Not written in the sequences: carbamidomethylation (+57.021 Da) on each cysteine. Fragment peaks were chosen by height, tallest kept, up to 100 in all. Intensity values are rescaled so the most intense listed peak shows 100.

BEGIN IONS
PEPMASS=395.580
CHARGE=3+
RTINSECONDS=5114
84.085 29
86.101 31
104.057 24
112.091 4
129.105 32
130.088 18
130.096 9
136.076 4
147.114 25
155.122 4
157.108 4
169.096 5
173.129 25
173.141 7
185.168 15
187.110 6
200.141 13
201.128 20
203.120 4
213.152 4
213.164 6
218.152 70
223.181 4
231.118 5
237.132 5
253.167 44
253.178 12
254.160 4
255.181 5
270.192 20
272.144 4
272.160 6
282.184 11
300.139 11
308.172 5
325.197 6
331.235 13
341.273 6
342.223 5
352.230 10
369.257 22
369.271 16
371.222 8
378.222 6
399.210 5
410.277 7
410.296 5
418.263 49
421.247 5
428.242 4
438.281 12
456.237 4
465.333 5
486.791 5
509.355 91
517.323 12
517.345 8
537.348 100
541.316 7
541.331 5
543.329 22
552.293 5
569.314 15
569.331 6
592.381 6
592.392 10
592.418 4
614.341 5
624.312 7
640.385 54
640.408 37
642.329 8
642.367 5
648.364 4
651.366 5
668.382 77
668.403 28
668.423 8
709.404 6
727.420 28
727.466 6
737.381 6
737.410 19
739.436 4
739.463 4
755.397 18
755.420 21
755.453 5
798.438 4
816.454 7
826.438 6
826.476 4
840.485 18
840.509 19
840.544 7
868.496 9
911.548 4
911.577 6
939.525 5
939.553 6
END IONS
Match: VLRPAMVSIAK 99%
Molecular formula: C53H97N15O13S
Calculated mass: 1183.7111 Da
Intensity explained: 41%
Source protein: Protein GrpE (grpE, P55970)
Fragment ions: 130.088 = y1-NH3 | 147.114 = y1 | 185.168 = a2 | 218.152 = y2 | 272.160 = SIA internal | 300.139 = PAM internal | 325.197 = RPA internal | 331.235 = y3 | 352.230 = b3-NH3 | 369.257 = b3 | 418.263 = y4 | 438.281 = LRPA internal | 456.237 = RPAM internal | 486.791 = y9^2 | 509.355 = a5 | 517.323 = y5 | 537.348 = b5 | 543.329 = y10^2 | 648.364 = y6 | 651.366 = b6-NH3 | 668.382 = b6 | 798.438 = y8-H2O | 816.454 = y8

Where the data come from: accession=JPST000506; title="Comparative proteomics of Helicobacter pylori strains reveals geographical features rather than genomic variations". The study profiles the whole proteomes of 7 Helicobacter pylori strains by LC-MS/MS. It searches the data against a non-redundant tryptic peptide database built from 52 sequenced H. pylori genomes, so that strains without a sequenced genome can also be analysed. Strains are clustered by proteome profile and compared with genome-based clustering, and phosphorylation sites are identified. Experimental condition: organism: Helicobacter pylori. Protease for the digest: trypsin.